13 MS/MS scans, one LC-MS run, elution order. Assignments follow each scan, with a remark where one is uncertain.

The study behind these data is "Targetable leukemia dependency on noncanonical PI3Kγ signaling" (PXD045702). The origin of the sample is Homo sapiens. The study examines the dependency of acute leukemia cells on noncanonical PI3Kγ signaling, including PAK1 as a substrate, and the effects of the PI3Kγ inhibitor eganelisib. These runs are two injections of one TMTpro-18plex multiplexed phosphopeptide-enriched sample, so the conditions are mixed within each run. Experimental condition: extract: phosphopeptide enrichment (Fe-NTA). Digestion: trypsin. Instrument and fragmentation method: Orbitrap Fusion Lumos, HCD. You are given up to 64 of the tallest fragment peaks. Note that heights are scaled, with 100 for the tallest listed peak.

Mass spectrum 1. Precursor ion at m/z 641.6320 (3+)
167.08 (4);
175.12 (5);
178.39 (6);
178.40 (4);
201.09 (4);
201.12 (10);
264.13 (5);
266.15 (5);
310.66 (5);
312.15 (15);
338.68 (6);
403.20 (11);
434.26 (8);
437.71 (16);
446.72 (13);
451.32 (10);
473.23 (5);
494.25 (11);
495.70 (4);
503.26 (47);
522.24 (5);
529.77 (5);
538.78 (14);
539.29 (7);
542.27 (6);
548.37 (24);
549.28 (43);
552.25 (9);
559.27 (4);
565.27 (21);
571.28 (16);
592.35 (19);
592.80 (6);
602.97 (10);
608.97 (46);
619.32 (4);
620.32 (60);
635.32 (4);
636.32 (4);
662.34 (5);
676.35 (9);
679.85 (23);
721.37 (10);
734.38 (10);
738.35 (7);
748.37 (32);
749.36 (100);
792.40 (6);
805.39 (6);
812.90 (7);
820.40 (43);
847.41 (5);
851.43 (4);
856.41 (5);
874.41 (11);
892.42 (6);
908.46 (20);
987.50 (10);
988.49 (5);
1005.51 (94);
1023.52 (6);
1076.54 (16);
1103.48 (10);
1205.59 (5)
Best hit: [TMTpro]-EDAEAPGIRDHES[Phospho]L
Probability correct: 99%
Annotation:
- 201.09: int. AE
- 201.12: y2-98
- 434.26: b1
- 503.26: y9-98^2
- 538.78: y10-98^2
- 539.29: int. PGIRD
- 549.28: b2
- 552.25: y9^2
- 608.97: p-98^3
- 620.32: b3
- 676.35: int. PGIRDH
- 679.85: b10^2
- 721.37: a4
- 738.35: y6-98
- 748.37: b11^2
- 749.36: b4
- 792.40: a5
- 812.90: b12^2
- 820.40: b5
- 847.41: b13-98^2
- 851.43: y7-98
- 908.46: y8-98
- 1005.51: y9-98
- 1076.54: y10-98
- 1103.48: y9
- 1205.59: y11-98

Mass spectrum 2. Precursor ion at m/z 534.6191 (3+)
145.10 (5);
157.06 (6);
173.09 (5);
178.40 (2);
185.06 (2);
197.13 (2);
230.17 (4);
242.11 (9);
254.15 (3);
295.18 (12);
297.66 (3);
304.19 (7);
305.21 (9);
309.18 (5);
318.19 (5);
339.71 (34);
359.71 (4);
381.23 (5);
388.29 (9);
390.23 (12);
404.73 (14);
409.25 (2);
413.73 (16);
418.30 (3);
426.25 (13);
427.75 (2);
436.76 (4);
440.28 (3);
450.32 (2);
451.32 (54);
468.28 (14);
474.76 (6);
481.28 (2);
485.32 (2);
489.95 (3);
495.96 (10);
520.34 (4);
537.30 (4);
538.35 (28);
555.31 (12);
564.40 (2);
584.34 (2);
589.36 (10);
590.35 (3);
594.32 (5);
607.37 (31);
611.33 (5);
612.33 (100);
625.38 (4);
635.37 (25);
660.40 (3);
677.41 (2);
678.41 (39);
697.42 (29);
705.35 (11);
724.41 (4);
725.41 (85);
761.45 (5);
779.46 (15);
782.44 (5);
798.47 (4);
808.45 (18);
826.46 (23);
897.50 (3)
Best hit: [TMTpro]-YSGLTAS[Phospho]SK[TMTpro]
Probability correct: 98%
Annotation:
- 145.10: int. TA-28
- 173.09: int. TA
- 304.19: y3-98^2
- 305.21: intact tag
- 339.71: y4-98^2
- 390.23: y5-98^2
- 440.28: a1
- 451.32: y1
- 468.28: b1
- 520.34: y2-18
- 537.30: b2-18
- 538.35: y2
- 555.31: b2
- 584.34: a3
- 594.32: b3-18
- 607.37: y3-98
- 612.33: b3
- 678.41: y4-98
- 697.42: a4
- 705.35: y3
- 725.41: b4
- 779.46: y5-98
- 798.47: a5
- 808.45: b5-18
- 826.46: b5
- 897.50: b6

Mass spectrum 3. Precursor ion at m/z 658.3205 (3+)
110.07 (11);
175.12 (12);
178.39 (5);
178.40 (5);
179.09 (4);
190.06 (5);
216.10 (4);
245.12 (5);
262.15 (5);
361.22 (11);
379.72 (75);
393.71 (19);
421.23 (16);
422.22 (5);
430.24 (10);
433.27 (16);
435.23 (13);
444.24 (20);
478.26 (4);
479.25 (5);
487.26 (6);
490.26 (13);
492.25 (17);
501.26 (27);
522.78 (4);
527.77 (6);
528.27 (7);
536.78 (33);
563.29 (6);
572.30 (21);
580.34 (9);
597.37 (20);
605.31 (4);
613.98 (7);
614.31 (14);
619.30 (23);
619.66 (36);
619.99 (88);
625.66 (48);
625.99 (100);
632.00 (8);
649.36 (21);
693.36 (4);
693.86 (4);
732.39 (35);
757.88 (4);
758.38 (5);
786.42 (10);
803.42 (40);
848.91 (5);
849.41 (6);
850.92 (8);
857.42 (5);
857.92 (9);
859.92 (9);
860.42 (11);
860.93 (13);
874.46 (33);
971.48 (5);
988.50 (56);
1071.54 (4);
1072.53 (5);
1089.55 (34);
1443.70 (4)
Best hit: [TMTpro]-QFS[Phospho]HTNAALEEVSR
Probability correct: 99%
Annotation:
- 110.07: imm. H
- 175.12: y1
- 216.10: int. TN
- 245.12: y2-17
- 262.15: y2
- 361.22: y3
- 393.71: b4-98^2
- 433.27: b1
- 444.24: b5-98^2
- 490.26: y4
- 501.26: b6-98^2
- 536.78: b7-98^2
- 572.30: b8-98^2
- 580.34: b2
- 619.30: y5
- 625.66: p-98^3
- 625.99: p-98^3 iso1
- 649.36: b3-98
- 693.36: b10-98^2
- 693.86: b10-98^2 iso1
- 732.39: y6
- 757.88: b11-98^2
- 758.38: b11-98^2 iso1
- 786.42: b4-98
- 803.42: y7
- 874.46: y8
- 971.48: y9-17
- 988.50: y9
- 1071.54: y10-18
- 1072.53: y10-18 iso1
- 1089.55: y10

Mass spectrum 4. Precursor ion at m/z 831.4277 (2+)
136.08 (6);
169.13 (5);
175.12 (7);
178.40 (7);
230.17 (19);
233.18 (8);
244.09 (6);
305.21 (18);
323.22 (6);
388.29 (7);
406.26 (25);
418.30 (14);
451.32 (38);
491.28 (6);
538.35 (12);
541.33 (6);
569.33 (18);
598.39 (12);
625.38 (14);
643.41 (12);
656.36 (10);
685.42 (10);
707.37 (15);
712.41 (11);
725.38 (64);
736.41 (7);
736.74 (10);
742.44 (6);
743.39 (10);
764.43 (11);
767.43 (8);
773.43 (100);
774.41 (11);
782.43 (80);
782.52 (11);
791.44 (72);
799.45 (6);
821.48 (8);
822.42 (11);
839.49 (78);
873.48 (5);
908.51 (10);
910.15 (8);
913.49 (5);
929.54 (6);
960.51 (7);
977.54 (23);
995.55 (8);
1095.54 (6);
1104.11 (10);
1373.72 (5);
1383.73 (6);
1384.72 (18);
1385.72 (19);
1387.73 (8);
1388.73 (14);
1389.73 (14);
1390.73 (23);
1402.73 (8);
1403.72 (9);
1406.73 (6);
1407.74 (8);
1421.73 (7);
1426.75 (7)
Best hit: [TMTpro]-TYSS[Phospho]PGSFK[TMTpro]
Probability correct: 99%
Annotation:
- 136.08: imm. Y
- 305.21: intact tag
- 406.26: b1
- 451.32: y1
- 541.33: a2
- 569.33: b2
- 598.39: y2
- 656.36: b3
- 685.42: y3
- 725.38: b4-98
- 742.44: y4
- 782.43: p-98^2
- 821.48: y5-18
- 822.42: p-18^2
- 839.49: y5
- 908.51: y6-98
- 995.55: y7-98

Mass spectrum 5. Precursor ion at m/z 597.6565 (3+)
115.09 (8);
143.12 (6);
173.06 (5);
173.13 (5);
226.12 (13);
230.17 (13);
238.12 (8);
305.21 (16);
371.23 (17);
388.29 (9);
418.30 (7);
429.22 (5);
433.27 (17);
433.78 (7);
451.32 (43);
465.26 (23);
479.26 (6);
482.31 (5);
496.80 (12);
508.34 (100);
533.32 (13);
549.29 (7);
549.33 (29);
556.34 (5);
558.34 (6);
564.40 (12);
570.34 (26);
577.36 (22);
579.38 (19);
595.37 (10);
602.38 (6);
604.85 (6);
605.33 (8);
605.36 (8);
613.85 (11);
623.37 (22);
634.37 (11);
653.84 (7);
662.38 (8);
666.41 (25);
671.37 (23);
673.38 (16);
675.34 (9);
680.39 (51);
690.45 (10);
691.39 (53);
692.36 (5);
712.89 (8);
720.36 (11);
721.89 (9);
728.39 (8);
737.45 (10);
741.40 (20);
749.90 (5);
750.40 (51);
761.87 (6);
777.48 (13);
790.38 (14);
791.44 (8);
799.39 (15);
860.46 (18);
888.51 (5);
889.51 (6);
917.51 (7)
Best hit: [TMTpro]-LDTGPQSLS[Phospho]GK[TMTpro]
Probability correct: 85%
Also possible: [TMTpro]-LDTGPQS[Phospho]LSGK[TMTpro] (confidence 10%)
These differ only in where the modification sits.
Annotation (best match):
- 305.21: intact tag
- 418.30: b1
- 451.32: y1
- 508.34: y2
- 533.32: b2
- 577.36: y3-98
- 634.37: b3
- 673.38: b4-18
- 675.34: y3
- 690.45: y4-98
- 691.39: b4
- 777.48: y5-98

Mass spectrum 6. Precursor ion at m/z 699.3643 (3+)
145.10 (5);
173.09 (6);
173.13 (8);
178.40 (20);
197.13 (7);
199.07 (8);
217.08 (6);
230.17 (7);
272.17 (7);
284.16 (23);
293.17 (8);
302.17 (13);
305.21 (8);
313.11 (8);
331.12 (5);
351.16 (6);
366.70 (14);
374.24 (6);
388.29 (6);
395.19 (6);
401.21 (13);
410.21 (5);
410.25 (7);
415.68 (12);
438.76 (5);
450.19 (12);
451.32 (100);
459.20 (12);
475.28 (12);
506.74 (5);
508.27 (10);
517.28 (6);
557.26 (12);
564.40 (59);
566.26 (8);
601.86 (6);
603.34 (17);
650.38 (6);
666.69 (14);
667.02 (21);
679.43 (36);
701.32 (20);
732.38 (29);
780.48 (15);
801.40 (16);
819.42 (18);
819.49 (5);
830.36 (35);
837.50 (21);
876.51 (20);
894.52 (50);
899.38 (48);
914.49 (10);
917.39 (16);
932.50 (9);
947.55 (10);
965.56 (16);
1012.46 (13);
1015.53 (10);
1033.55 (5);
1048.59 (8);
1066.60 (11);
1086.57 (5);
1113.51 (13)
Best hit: [TMTpro]-S[Phospho]TQESLTAGGTDLK[TMTpro]
Probability correct: 95%
Annotation:
- 145.10: int. TA-28
- 173.09: int. TA
- 199.07: int. ES-18
- 217.08: int. ES
- 305.21: intact tag
- 331.12: int. GGTD
- 410.25: y5-18^2
- 438.76: y6-18^2
- 451.32: y1
- 475.28: b2-98
- 564.40: y2
- 603.34: b3-98
- 679.43: y3
- 701.32: b3
- 732.38: b4-98
- 780.48: y4
- 819.42: b5-98
- 819.49: y5-18
- 830.36: b4
- 837.50: y5
- 876.51: y6-18
- 894.52: y6
- 899.38: b5-18
- 917.39: b5
- 932.50: b6-98
- 947.55: y7-18
- 965.56: y7
- 1012.46: b6-18
- 1033.55: b7-98
- 1048.59: y8-18
- 1066.60: y8
- 1113.51: b7-18

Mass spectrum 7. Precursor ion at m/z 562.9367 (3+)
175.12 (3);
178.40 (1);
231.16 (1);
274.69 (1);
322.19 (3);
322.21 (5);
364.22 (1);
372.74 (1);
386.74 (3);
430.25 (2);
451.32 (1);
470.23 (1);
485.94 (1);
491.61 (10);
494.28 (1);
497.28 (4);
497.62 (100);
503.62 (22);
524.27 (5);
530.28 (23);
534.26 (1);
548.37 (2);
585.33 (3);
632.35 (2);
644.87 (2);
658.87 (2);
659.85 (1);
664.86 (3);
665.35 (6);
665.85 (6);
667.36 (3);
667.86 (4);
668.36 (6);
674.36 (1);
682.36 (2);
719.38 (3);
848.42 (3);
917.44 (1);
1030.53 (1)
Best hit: [TMTpro]-RLS[Phospho]ESQLS[Phospho]FR
Probability correct: 65%
Also possible: [TMTpro]-RLS[Phospho]ES[Phospho]QLSFR (confidence 35%)
These differ only in where the modification sits.
Annotation (best match):
- 175.12: y1
- 231.16: b1^2
- 322.19: y2
- 322.21: b3-98^2
- 386.74: b4-98^2
- 430.25: b5-98^2
- 470.23: b5-18^2
- 494.28: b6-98^2
- 530.28: p-98^3
- 534.26: b6-18^2
- 632.35: y5-98
- 719.38: y6-98
- 848.42: y7-98

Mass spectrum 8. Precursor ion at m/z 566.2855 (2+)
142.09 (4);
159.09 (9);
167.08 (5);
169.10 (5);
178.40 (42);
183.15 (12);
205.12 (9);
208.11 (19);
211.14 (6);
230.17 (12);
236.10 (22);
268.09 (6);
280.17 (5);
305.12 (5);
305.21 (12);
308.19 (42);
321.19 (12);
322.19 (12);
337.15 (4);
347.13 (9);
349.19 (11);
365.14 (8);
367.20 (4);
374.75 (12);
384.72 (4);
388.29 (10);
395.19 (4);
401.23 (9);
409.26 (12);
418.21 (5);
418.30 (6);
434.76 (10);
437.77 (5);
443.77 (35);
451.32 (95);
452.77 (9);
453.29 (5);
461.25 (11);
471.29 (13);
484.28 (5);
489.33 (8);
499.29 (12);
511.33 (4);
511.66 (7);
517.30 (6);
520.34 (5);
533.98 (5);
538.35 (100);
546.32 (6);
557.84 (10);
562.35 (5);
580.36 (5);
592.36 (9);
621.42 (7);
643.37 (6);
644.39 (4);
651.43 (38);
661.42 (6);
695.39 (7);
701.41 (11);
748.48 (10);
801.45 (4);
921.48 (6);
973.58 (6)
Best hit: [Acetyl]-SSS[Phospho]PLSK[TMTpro]
Probability correct: 95%
Annotation:
- 305.21: intact tag
- 374.75: y4^2
- 409.26: y5-98^2
- 451.32: y1
- 452.77: y6-98^2
- 520.34: y2-18
- 538.35: y2
- 651.43: y3
- 748.48: y4

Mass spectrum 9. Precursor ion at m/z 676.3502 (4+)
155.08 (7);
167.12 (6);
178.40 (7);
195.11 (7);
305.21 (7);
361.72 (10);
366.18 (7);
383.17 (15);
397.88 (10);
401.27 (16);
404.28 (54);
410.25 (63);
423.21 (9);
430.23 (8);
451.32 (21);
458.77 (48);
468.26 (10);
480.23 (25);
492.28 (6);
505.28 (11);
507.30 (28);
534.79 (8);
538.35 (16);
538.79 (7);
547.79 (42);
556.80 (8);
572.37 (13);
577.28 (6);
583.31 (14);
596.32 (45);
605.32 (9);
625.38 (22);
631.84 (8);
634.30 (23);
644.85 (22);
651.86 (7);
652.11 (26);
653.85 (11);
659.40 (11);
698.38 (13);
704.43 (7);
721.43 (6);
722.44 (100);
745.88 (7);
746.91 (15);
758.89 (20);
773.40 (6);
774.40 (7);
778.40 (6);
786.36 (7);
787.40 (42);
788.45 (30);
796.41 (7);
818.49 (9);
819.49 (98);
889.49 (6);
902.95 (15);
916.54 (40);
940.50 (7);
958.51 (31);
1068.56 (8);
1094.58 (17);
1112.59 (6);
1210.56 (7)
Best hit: [TMTpro]-VPASETS[Phospho]PGPPPMGPPPPSSK[TMTpro]
Probability correct: 98%
Annotation:
- 155.08: int. PG
- 167.12: int. PP-28
- 195.11: int. PP
- 305.21: intact tag
- 361.72: y4^2
- 383.17: int. PPMG
- 404.28: b1
- 410.25: y5^2
- 423.21: int. PPPM
- 451.32: y1
- 458.77: y6^2
- 480.23: int. PPPMG
- 507.30: y7^2
- 538.35: y2
- 572.37: b3
- 577.28: int. PGPPPM
- 625.38: y3
- 651.86: p-98^4
- 659.40: b4
- 698.38: y11^2
- 704.43: y4-18
- 722.44: y4
- 746.91: y12^2
- 788.45: b5
- 819.49: y5
- 889.49: b6
- 916.54: y6
- 958.51: b7-98
- 1112.59: b9-98
- 1210.56: b9

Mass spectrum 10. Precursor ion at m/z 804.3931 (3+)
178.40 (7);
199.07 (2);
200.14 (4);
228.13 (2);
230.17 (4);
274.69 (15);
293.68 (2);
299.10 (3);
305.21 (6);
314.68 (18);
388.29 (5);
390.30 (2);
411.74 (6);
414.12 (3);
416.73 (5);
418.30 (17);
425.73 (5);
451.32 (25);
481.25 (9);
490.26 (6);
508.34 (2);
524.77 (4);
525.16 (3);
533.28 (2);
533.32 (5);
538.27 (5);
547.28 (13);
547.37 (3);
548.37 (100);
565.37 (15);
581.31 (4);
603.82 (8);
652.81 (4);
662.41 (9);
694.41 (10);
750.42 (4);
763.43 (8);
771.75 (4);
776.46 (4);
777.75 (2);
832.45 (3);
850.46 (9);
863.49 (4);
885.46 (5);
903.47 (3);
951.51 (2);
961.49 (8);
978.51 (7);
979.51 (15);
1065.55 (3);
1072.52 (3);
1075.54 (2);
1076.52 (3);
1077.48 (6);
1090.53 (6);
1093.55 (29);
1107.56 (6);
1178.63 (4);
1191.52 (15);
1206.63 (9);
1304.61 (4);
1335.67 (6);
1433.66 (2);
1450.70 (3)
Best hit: [TMTpro]-LFES[Phospho]SENIEDSNNPK[TMTpro]
Probability correct: 75%
Also possible: [TMTpro]-LFESS[Phospho]ENIEDSNNPK[TMTpro] (confidence 25%)
These differ only in where the modification sits.
Annotation (best match):
- 200.14: int. NI-28
- 228.13: int. NI
- 274.69: y2^2
- 305.21: intact tag
- 390.30: a1
- 418.30: b1
- 451.32: y1
- 481.25: y6-17^2
- 548.37: y2
- 565.37: b2
- 662.41: y3
- 694.41: b3
- 763.43: b4-98
- 776.46: y4
- 850.46: b5-98
- 863.49: y5
- 961.49: y6-17
- 978.51: y6
- 979.51: b6-98
- 1077.48: b6
- 1090.53: y7-17
- 1093.55: b7-98
- 1107.56: y7
- 1191.52: b7
- 1206.63: b8-98
- 1304.61: b8
- 1335.67: b9-98
- 1433.66: b9
- 1450.70: b10-98

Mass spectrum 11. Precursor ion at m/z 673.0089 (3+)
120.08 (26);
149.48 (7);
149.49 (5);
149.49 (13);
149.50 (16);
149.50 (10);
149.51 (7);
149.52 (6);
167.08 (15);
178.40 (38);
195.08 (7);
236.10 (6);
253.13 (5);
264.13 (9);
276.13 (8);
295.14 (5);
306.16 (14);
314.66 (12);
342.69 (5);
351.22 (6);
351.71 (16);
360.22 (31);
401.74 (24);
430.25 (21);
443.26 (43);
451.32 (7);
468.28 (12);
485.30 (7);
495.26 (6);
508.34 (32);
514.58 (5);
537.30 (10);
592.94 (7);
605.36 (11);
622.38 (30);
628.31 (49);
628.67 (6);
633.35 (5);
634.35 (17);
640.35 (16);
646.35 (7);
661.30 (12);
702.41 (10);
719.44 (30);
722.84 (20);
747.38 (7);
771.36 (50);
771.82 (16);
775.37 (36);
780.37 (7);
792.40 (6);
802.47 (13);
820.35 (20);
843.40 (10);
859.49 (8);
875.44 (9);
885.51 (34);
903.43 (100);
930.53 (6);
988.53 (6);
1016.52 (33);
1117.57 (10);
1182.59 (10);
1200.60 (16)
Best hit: [TMTpro]-YC[Carbamidomethyl]FQITT[Phospho]PNGK[TMTpro]
Probability correct: 99%
Annotation:
- 120.08: imm. F
- 276.13: int. FQ
- 351.71: y4-17^2
- 360.22: y4^2
- 401.74: y5-98^2
- 451.32: y1
- 468.28: b1
- 508.34: y2
- 605.36: y3-17
- 622.38: y3
- 628.31: b2
- 640.35: p-98^3
- 702.41: y4-17
- 719.44: y4
- 747.38: a3
- 775.37: b3
- 802.47: y5-98
- 875.44: a4
- 903.43: b4
- 988.53: a5
- 1016.52: b5
- 1117.57: b6
- 1200.60: b7-98

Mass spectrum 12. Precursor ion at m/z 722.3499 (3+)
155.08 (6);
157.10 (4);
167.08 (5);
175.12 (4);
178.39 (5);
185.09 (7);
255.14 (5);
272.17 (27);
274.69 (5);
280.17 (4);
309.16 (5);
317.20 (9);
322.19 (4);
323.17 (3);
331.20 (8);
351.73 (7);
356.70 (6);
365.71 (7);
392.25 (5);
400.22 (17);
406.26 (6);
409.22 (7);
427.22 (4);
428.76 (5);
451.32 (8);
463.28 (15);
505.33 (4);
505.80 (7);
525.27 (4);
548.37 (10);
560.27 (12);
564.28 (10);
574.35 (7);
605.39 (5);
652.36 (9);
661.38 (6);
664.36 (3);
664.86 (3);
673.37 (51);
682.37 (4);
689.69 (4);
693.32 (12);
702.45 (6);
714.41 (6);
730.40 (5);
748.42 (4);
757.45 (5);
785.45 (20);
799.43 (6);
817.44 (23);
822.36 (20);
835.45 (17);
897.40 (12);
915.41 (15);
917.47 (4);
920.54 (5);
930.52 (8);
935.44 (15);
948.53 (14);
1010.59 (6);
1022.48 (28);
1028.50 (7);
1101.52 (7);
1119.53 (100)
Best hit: [TMTpro]-TVS[Phospho]SSSLPSLEEYEPR
Probability correct: 70%
Also possible: [TMTpro]-TVSS[Phospho]SSLPSLEEYEPR (confidence 25%)
These differ only in where the modification sits.
Annotation (best match):
- 157.10: int. PS-28
- 167.08: int. PS-18
- 175.12: y1
- 185.09: int. PS
- 255.14: y2-17
- 272.17: y2
- 406.26: b1
- 427.22: int. PSLE
- 505.33: b2
- 560.27: y9^2
- 564.28: y4
- 574.35: b3-98
- 661.38: b4-98
- 689.69: p-98^3
- 693.32: y5
- 748.42: b5-98
- 822.36: y6
- 835.45: b6-98
- 915.41: b6-18
- 935.44: y7
- 948.53: b7-98
- 1022.48: y8
- 1028.50: b7-18
- 1101.52: y9-18
- 1119.53: y9

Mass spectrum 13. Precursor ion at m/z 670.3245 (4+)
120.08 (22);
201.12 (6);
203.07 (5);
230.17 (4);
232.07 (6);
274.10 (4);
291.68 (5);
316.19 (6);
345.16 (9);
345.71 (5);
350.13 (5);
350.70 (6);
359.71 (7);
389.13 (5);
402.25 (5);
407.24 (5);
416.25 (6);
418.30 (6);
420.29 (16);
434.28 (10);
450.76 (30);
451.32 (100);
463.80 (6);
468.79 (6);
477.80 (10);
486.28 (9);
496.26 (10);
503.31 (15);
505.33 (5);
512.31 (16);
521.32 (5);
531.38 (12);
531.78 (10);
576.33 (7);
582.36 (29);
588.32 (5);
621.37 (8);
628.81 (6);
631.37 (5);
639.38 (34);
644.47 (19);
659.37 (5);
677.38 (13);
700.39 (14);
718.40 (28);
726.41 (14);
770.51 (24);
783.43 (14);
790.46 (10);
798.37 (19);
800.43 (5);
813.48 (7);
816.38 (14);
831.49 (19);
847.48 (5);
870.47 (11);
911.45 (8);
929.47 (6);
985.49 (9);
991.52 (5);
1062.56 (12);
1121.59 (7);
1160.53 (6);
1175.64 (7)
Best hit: [TMTpro]-SLS[Phospho]GSLC[Carbamidomethyl]ALFSDADSGSGMK[TMTpro]
Probability correct: 95%
Annotation:
- 120.08: imm. F
- 201.12: int. SL
- 203.07: int. SD
- 232.07: int. C[Carbamidomethyl]A
- 274.10: int. SDA
- 291.68: y2^2
- 345.16: int. LC[Carbamidomethyl]A
- 350.13: int. FSD
- 389.13: int. SDAD
- 451.32: y1
- 505.33: b2
- 582.36: y2
- 621.37: y3-18
- 631.37: b4-98
- 639.38: y3
- 718.40: b5-98
- 726.41: y4
- 783.43: y5
- 798.37: b5-18
- 816.38: b5
- 831.49: b6-98
- 870.47: y6
- 911.45: b6-18
- 929.47: b6
- 985.49: y7
- 991.52: b7-98
- 1062.56: b8-98
- 1160.53: b8
- 1175.64: b9-98